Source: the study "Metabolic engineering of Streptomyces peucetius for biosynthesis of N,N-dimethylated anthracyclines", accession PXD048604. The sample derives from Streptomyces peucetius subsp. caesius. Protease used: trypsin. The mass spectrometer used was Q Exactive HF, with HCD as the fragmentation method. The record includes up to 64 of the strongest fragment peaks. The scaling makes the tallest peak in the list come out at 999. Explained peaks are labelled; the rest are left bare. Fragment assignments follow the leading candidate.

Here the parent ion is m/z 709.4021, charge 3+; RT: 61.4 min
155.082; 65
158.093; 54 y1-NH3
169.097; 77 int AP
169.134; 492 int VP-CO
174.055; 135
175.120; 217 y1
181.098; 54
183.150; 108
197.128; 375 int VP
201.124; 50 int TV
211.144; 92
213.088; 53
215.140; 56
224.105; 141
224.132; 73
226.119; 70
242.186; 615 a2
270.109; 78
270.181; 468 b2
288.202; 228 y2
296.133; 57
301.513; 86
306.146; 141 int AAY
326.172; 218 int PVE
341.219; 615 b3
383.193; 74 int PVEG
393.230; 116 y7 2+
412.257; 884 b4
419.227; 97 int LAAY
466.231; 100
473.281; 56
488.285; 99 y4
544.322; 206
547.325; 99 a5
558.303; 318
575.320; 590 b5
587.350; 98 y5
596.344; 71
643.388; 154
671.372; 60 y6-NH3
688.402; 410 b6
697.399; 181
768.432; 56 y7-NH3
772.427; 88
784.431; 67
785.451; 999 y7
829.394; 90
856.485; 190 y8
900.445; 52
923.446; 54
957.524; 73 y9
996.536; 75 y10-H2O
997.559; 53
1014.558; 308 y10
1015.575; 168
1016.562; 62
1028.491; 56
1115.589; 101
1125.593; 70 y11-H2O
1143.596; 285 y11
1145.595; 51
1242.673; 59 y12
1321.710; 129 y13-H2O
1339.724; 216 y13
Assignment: [+57.0215]-VLAAYIVPVEGTAPTVAELR, 0.75